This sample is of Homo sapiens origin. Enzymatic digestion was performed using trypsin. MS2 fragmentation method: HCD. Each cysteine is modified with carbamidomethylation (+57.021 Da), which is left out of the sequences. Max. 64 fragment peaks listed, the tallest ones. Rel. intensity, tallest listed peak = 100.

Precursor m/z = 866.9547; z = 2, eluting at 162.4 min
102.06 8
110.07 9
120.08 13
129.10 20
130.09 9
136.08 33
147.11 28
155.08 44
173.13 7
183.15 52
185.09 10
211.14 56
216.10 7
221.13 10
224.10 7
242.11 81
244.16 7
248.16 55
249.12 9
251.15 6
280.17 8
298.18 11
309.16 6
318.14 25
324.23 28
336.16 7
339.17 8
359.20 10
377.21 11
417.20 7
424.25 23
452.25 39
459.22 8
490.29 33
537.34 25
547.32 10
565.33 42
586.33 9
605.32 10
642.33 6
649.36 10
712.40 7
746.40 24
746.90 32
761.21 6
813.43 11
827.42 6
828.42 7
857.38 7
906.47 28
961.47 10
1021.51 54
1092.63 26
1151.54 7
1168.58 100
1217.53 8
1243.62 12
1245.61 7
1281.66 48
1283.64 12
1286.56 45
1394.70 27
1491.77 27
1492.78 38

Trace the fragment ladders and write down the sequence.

The precursor, m/z 866.9547 with charge state 2+, has neutral mass 1731.895 Da.

From the C-terminus, the y series, with water plus one proton (19.018) as its origin:
y1 147.11: +128.09 = K
y2 248.16: +101.05 = T
y3 377.21: +129.05 = E
y4 490.29: +113.08 = L/I
y5 605.32: +115.03 = D
y ion 906.47: +301.15 = a gap, not read here
y ion 1021.51: +115.04 = D
y ion 1168.58: +147.07 = F
y ion 1281.66: +113.08 = L/I
Step from the final y ion to the whole peptide (MH+): 451.24 = a gap, not read here

b series from the N-terminal end, starting value H+ (1.007):
b2 155.08: +154.07 = possibly G + P
b3 242.11: +87.03 = S
b4 339.17: +97.06 = P
b5 452.25: +113.08 = L/I
b6 565.33: +113.08 = L/I
b7 712.40: +147.07 = F
b8 827.42: +115.02 = D
b ion 1243.62: +416.20 = a gap, not read here

From these steps alone: {154.07}SPLLFD{301.15}DLETK. L = Leu or Ile.

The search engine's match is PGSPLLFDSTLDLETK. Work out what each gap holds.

154.07 = PG (calculated 154.074)
301.15 = STL (calculated 301.164)
Whole peptide: calculated 1731.893 Da, measured 1731.895.

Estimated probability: 99%
Matched peaks: {"102.06": "imm. E", "120.08": "imm. F", "129.10": "y1-H2O", "130.09": "y1-NH3", "147.11": "y1", "155.08": "b2", "183.15": "int(PL-CO)", "185.09": "int(SP)", "211.14": "int(PL)", "224.10": "b3-H2O", "242.11": "b3", "248.16": "y2", "280.17": "int(SPL-H2O)", "298.18": "int(SPL)", "324.23": "int(PLL)", "339.17": "b4", "359.20": "y3-H2O", "377.21": "y3", "417.20": "int(DSTL)", "424.25": "a5", "452.25": "b5", "490.29": "y4", "537.34": "a6", "547.32": "b6-H2O", "565.33": "b6", "586.33": "int(PLLFD)", "605.32": "y5", "712.40": "b7", "746.40": "y13²⁺", "746.90": "y13²⁺+i", "827.42": "b8", "906.47": "y8", "1021.51": "y9", "1151.54": "y10-NH3", "1168.58": "y10", "1243.62": "b12", "1281.66": "y11"}